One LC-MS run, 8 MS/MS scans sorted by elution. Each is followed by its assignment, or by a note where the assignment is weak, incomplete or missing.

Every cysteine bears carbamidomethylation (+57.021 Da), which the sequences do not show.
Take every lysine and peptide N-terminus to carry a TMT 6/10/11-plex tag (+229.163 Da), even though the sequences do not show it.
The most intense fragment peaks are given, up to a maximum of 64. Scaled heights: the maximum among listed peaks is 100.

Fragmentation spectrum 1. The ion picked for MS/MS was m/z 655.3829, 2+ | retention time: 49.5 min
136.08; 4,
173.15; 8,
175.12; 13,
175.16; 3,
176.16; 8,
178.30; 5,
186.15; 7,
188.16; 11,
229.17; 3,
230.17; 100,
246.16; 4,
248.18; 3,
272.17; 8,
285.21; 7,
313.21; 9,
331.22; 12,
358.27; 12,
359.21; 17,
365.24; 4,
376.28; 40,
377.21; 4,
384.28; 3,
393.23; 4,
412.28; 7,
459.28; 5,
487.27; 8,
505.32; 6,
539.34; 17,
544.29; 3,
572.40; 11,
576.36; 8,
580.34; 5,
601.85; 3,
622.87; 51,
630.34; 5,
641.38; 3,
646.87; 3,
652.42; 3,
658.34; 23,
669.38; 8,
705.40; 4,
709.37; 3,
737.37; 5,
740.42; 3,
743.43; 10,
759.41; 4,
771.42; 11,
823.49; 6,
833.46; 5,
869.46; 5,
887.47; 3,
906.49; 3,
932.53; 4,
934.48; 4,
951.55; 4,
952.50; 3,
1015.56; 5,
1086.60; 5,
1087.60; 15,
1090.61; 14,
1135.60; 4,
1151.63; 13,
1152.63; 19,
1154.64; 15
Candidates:
- EQGNIYK, secure
Explained intensity: 47% | Measured neutral mass: 1308.751 Da
Peaks accounted for:
immonium Y: 136.08
intact tag: 230.17
a1: 331.22
y1-H2O: 358.27
b1: 359.21
y1: 376.28
a2: 459.28
b2: 487.27
y2: 539.34
b3: 544.29
a4: 630.34
prec-NH3++: 646.87
y3: 652.42
b4: 658.34
a5: 743.43
b5: 771.42
y5: 823.49
a6: 906.49
b6: 934.48
y6: 951.55

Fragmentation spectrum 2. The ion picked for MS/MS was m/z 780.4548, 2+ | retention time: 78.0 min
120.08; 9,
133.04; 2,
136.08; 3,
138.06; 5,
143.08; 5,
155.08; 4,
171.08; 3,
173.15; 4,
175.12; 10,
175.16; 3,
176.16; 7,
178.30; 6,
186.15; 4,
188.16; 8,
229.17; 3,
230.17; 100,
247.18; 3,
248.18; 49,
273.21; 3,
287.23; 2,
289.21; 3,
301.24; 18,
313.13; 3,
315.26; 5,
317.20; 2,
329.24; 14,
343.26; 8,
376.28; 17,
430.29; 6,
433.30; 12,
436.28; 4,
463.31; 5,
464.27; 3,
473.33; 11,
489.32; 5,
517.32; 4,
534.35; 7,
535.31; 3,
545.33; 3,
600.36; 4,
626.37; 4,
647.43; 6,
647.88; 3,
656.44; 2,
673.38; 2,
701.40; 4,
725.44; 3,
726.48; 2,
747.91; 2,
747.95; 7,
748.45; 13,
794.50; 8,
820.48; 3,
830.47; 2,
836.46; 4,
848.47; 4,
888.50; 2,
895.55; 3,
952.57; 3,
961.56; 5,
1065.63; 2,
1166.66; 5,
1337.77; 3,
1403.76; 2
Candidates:
- VTSM(+15.99)TFLTGK at M+1, secure
Explained intensity: 54% | Measured neutral mass: 1558.895 Da (M+1 peak)
Peaks accounted for:
immonium F: 120.08
intact tag: 230.17
a1: 301.24
b1: 329.24
y1: 376.28
b2: 430.29
y2: 433.30
a3: 489.32
b3: 517.32
y3: 534.35
b4-CH4SO: 600.36
y4: 647.43
b5-CH4SO: 701.40
prec-CH4SO++: 747.95
prec-CH4SO++ isotope: 748.45
y5: 794.50
b6-CH4SO: 848.47
y6: 895.55
b7-CH4SO: 961.56
y9-CH4SO: 1166.66

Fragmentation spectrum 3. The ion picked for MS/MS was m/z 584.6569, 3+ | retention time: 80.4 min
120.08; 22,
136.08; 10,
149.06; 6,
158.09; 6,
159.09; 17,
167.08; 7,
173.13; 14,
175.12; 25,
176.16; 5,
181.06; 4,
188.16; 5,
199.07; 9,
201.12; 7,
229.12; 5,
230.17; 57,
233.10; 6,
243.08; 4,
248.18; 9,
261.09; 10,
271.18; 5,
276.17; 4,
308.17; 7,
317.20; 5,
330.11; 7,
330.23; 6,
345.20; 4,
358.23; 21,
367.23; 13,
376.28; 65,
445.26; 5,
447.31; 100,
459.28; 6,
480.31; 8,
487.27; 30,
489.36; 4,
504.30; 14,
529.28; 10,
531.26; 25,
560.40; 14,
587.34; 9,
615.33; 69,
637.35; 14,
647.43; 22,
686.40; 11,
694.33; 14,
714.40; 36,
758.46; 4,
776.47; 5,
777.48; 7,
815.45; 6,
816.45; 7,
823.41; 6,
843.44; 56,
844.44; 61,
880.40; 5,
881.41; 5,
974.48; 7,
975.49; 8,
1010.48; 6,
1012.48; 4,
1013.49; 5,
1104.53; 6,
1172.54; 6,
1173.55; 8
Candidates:
- QEQVEMESLAK at M+2, secure
Explained intensity: 69% | Measured neutral mass: 1750.949 Da (M+2 peak)
Peaks accounted for:
int(SL-CO): 173.13
int(SL): 201.12
int(VE): 229.12
intact tag: 230.17
int(EM-CO): 233.10
int(EM-H2O): 243.08
int(EM): 261.09
a1: 330.23
b1: 358.23
y1: 376.28
y2: 447.31
a2: 459.28
b2: 487.27
y3: 560.40
a3: 587.34
b3: 615.33
y4: 647.43
a4: 686.40
b4: 714.40
y5-H2O: 758.46
y5: 776.47
y5 isotope: 777.48
a5: 815.45
a5 isotope: 816.45
b5: 843.44
b5 isotope: 844.44
b6: 974.48
b6 isotope: 975.49
b8-H2O: 1172.54
b8-H2O isotope: 1173.55

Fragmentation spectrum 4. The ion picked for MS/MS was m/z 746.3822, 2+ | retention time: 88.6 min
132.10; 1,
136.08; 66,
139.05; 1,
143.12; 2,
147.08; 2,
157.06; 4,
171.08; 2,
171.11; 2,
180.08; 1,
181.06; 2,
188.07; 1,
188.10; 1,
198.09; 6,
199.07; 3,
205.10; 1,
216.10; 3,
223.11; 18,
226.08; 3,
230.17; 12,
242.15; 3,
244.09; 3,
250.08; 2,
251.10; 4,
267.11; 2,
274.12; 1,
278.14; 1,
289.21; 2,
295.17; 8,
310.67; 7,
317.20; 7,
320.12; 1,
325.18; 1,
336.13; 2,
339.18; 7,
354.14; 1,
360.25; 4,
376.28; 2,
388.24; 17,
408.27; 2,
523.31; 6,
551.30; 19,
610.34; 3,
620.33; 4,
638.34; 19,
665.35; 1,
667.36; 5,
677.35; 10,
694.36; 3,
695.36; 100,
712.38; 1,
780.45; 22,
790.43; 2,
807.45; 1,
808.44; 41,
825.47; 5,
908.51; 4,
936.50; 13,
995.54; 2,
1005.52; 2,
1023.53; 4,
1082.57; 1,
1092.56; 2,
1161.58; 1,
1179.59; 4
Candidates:
- SAYSGLQSSSYL, secure
Explained intensity: 86% | Measured neutral mass: 1490.750 Da
Peaks accounted for:
y1: 132.10
immonium Y: 136.08
int(GL-CO): 143.12
int(GL): 171.11
int(QS-CO): 188.10
int(QS-H2O): 198.09
int(QS): 216.10
int(YS-CO): 223.11
intact tag: 230.17
int(LQ): 242.15
int(YS): 251.10
a1: 289.21
y2: 295.17
b1: 317.20
a2: 360.25
b2: 388.24
a3: 523.31
b3: 551.30
a4: 610.34
b4-H2O: 620.33
b4: 638.34
a5: 667.36
b5-H2O: 677.35
b5: 695.36
a6: 780.45
b6-H2O: 790.43
b6: 808.44
a7: 908.51
b7: 936.50
a8: 995.54
b8-H2O: 1005.52
b8: 1023.53
b9-H2O: 1092.56
b10-H2O: 1179.59

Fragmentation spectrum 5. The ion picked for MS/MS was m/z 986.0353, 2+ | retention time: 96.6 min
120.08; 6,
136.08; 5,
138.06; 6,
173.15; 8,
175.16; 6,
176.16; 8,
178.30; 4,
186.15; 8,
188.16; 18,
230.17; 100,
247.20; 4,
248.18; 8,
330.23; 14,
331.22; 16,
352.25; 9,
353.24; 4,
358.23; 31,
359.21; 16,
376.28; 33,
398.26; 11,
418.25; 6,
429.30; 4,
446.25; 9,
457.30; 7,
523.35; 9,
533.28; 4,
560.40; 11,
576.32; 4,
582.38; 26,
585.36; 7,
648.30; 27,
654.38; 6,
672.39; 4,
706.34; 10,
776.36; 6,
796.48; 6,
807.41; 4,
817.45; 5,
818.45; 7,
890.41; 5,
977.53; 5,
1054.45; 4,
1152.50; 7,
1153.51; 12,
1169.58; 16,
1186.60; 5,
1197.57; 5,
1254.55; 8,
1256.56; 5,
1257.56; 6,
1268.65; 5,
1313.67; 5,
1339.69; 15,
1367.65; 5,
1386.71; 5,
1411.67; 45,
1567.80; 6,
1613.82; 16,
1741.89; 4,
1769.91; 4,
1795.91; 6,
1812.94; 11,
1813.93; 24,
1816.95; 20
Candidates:
- QVQSLTCEVDALK plus a sodium ion in place of a proton (+21.982 Da), site not determined, probable
Measured neutral mass: 1970.056 Da
Peaks accounted for:
intact tag: 230.17
a1: 330.23
b1: 358.23
y1: 376.28
a2: 429.30
b2: 457.30
y3: 560.40
b3: 585.36
b4-H2O: 654.38
b4: 672.39
y5: 796.48
prec-NH3++: 977.53
y8-NH3: 1169.58
y8: 1186.60
y10: 1386.71
b10: 1411.67

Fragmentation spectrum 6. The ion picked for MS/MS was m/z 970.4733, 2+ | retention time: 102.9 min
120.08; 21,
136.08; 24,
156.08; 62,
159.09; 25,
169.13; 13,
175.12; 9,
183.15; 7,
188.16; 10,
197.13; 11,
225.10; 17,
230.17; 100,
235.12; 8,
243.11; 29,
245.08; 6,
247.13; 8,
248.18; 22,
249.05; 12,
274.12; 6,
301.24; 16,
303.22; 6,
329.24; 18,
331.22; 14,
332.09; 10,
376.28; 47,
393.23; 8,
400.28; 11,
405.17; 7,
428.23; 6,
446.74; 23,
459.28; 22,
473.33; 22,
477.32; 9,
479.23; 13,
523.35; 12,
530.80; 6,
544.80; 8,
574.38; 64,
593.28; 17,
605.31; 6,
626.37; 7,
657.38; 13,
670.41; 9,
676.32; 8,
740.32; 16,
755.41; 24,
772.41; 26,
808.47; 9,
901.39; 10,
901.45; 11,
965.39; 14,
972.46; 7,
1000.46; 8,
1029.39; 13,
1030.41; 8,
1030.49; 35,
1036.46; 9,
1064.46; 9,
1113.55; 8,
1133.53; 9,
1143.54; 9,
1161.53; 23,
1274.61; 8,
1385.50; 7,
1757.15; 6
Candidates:
- TQPTDEEMLFIYSH, secure
Explained intensity: 40% | Measured neutral mass: 1938.932 Da
Peaks accounted for:
immonium F: 120.08
immonium Y: 136.08
y1: 156.08
y2-H2O: 225.10
intact tag: 230.17
y2: 243.11
a1: 303.22
b1: 331.22
b2: 459.28
b4: 657.38
b5: 772.41
b6: 901.45
b7: 1030.49
a8: 1133.53
b8: 1161.53
b9: 1274.61

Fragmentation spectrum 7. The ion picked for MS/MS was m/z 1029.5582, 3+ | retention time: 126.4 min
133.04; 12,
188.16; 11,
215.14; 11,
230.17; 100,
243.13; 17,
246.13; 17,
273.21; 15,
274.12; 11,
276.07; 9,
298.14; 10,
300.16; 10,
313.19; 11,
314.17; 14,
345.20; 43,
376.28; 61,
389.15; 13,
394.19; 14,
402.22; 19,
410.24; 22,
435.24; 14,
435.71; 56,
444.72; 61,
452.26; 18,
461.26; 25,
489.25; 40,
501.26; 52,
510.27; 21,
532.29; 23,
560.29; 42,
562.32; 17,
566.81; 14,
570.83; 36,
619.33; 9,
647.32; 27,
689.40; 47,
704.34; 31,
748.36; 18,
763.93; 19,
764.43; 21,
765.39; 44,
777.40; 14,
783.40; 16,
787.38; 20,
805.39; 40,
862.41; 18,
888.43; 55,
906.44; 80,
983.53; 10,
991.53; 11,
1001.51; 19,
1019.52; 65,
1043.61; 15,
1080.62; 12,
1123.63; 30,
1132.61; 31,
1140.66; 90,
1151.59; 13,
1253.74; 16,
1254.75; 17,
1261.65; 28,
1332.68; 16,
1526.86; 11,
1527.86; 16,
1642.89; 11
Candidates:
- DGSASGTTLLEALDCILPPTRPTDK, secure
Explained intensity: 74% | Measured neutral mass: 3085.653 Da
Peaks accounted for:
immonium C(cam): 133.04
int(TL): 215.14
intact tag: 230.17
int(LE): 243.13
int(CI-CO): 246.13
int(CI): 274.12
int(DC): 276.07
int(ALD): 300.16
int(LEA): 314.17
b1: 345.20
y1: 376.28
int(LDC): 389.15
b2: 402.22
int(PPTR): 452.26
a3: 461.26
b3: 489.25
a4: 532.29
b4: 560.29
y8-NH3++: 562.32
y8++: 570.83
a5: 619.33
b5: 647.32
y4: 689.40
b6: 704.34
y11++: 763.93
y11++ isotope: 764.43
a7: 777.40
b7-H2O: 787.38
b7: 805.39
b8-H2O: 888.43
b8: 906.44
a9: 991.53
b9-H2O: 1001.51
b9: 1019.52
y7: 1043.61
y8-NH3: 1123.63
b10: 1132.61
y8: 1140.66
y9: 1253.74
y9 isotope: 1254.75
b11: 1261.65
b12: 1332.68
y11: 1526.86
y11 isotope: 1527.86

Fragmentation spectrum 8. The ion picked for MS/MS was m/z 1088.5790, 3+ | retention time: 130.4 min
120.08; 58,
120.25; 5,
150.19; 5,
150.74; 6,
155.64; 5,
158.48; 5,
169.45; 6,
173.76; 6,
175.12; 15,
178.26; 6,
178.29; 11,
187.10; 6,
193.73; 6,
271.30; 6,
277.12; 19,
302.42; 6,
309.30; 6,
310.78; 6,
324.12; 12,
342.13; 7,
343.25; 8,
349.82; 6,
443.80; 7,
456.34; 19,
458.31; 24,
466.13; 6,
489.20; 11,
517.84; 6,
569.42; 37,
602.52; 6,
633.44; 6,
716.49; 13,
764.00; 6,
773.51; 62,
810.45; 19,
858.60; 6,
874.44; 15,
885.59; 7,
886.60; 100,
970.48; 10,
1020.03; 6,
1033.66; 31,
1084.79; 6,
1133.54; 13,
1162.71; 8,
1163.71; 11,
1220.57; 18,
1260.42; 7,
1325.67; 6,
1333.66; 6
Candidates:
- ILIFGLFEETALAAFLSYCP(+15.99)GMDVALR at M+1, favoured
- ILIFGLFEETALAAFLSYCPGM(+15.99)DVALR at M+1, outside chance
The doubt is over which residue is modified.
Measured neutral mass: 3262.715 Da (M+1 peak)
Peaks accounted for under the best match:
immonium F: 120.08
y1: 175.12
int(FE): 277.12
b1: 343.25
b2: 456.34
y4: 458.31
b3: 569.42
b4: 716.49
b5: 773.51
a6: 858.60
y8: 874.44
b6: 886.60
b7: 1033.66
b8: 1162.71
b8 isotope: 1163.71

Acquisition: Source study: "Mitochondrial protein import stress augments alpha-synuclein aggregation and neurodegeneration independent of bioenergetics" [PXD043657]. Organism of origin: Mus musculus. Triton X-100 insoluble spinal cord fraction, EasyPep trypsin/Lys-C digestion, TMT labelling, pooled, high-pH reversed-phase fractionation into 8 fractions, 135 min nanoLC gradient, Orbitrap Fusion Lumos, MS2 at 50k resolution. Recorded for this sample: material: spinal cord, Triton X-100 insoluble fraction; extract: 0.5% Triton X-100 insoluble fraction. The protease here was trypsin. The spectra were recorded on Orbitrap Fusion Lumos.